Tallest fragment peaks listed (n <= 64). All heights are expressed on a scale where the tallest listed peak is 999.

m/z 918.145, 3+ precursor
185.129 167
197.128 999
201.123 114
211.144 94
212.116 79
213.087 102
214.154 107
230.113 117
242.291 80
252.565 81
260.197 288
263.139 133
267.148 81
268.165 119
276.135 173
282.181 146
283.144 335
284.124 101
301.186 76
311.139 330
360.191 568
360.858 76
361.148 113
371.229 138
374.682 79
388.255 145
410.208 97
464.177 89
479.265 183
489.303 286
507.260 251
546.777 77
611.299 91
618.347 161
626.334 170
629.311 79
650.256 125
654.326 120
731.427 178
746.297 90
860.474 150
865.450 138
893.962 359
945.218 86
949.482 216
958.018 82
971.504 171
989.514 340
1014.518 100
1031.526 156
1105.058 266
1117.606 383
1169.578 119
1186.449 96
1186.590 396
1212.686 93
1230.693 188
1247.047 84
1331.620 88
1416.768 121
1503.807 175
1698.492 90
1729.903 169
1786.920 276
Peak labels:
- 260.20: y2
- 388.26: y3
- 489.30: y4
- 618.35: y5
- 731.43: y6
- 860.47: y7
- 989.51: y8
- 1117.61: y9
- 1230.69: y10
- 1416.77: y11
- 1503.81: y12
- 1729.90: y14
- 865.45: y14++
- 1786.92: y15
- 893.96: y15++
- 1031.53: y17++
- 1105.06: y18++
- 1186.59: y19++
- 185.13: b2
- 282.18: b3
- 371.23: y3-NH3
- 971.50: y8-H2O
- 1212.69: y10-H2O
- 949.48: b8-NH3
- 197.13: PV internal
- 230.11: TQ internal
- 263.14: VY internal
- 268.17: APV internal
- 276.14: FQ internal
- 283.14: YF-CO internal
- 284.12: GPE internal
- 311.14: YF internal
- 360.19: PVY internal
- 410.21: VYF internal
- 507.26: PVYF internal
- 654.33: PVYFF internal
Call: IAPVYFFQGPESWLKEEIETQLK - high, 99%
PTMs: none
Molecular formula: C131H194N28O37
Explained intensity: 76%
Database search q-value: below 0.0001
Protein: DNA polymerase III subunit delta (CT1948, Q8KB46)
Taxon: Chlorobaculum tepidum
Order not shown by the fragments: I1-A2, F7-Q8, P10-E11, L22-K23

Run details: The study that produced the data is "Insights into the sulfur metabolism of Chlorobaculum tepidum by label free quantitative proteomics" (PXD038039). Sample: Chlorobaculum tepidum TLS. Sample details: material: whole cell lysate; time: 40 hours post incubation. Proteolysis was carried out with trypsin. The method of fragmentation was HCD.